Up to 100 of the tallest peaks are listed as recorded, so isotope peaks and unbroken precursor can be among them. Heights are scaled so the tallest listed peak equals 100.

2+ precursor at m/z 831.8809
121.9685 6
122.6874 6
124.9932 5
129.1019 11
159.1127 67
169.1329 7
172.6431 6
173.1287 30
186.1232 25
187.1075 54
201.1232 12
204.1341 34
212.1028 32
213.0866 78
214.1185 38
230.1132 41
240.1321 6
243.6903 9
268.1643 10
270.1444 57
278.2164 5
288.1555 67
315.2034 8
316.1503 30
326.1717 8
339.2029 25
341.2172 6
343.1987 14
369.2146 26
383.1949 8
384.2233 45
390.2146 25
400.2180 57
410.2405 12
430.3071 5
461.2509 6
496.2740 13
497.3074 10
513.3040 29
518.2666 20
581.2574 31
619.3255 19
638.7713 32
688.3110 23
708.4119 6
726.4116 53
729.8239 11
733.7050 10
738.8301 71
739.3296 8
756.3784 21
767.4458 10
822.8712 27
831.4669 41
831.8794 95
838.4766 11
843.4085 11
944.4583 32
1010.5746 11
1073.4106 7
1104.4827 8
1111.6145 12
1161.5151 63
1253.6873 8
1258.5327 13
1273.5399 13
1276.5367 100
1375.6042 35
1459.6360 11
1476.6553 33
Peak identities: 204.1341 y2; 390.2146 y3; 461.2509 y4; 518.2666 y5; 619.3255 y6; 756.3784 y7; 843.4085 y8; 944.4583 y9; 1104.4827 y10; 1161.5151 y11; 581.2574 y11(2+); 1276.5367 y12; 638.7713 y12(2+); 1375.6042 y13; 688.3110 y13(2+); 1476.6553 y14; 738.8301 y14(2+); 187.1075 b2; 288.1555 b3; 1273.5399 b13; 1459.6360 b14; 129.1019 y1-H2O; 186.1232 y2-H2O; 1258.5327 y12-H2O; 729.8239 y14-H2O(2+); 270.1444 b3-H2O; 369.2146 b4-H2O; 159.1127 a2; 822.8712 prec-H2O(2+); 831.8794 prec(2+); 173.1287 int(VT-CO); 201.1232 int(VT); 212.1028 int(TGA-H2O); 230.1132 int(TGA); 316.1503 int(TVD); 739.3296 y14(2+) isotope
Possible peptides:
#1 SVTVDGC(cam)TSHTGAWGK - confident
Elemental formula: C69H107N21O25S
Matched intensity: 67%
Bond coverage: 13 of 15
Source protein: Collagen alpha-1(I) chain (COL1A1, P02452)
Residues: 1409-1424
Species: Homo sapiens
Residues the ladder does not order: S1-V2, G15-K16

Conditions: Derived from Homo sapiens. Recorded for this sample: strain: HCA2-hTert; material: primary fibroblasts; genotype: ATG7 knockout; treatment: heavy SILAC labeling (13C6 Arg, 13C6 Lys); time: 6 days of labeling; medium: SILAC MEM with 15% dialyzed FBS; setting: confluent quiescent culture. Method used for fragmentation: HCD.